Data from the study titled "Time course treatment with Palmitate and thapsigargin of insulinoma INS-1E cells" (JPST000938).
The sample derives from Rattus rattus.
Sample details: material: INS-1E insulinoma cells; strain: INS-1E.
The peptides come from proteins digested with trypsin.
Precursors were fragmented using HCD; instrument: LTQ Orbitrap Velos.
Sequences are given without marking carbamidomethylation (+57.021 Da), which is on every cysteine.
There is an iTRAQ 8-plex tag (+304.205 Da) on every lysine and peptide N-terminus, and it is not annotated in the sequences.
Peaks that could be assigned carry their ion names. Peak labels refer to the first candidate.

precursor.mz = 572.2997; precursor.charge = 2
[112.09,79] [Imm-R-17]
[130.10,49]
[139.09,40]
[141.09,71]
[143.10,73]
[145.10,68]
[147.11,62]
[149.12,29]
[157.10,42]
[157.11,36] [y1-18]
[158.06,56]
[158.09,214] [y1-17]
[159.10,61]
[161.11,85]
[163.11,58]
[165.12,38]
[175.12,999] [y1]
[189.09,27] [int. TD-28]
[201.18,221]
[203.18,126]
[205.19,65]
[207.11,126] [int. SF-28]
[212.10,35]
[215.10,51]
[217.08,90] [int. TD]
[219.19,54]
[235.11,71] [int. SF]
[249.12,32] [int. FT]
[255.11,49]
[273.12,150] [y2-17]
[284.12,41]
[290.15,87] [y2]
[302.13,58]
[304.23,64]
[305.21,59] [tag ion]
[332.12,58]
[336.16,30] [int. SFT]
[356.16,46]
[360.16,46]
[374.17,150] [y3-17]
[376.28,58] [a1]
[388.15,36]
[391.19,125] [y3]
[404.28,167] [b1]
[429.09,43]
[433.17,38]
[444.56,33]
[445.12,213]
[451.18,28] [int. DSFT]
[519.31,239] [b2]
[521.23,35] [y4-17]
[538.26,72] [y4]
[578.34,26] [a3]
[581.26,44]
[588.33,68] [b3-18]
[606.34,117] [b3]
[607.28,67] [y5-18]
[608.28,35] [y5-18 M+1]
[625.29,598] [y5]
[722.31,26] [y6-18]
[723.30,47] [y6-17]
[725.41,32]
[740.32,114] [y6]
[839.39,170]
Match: VDSFTDR
Confidence: very high, 99%
Mods: only the fixed ones
Molecular formula: C42[13C]7H78N13[15N]O17
Calculated mass: 1142.5875 Da
Precursor mass error: -2.3 ppm
Protein: Protein phosphatase 1E (Ppm1e, Q80Z30)
Location: 543-549
Neutral mass: 1142.585 Da
Residues whose order the peaks leave open: none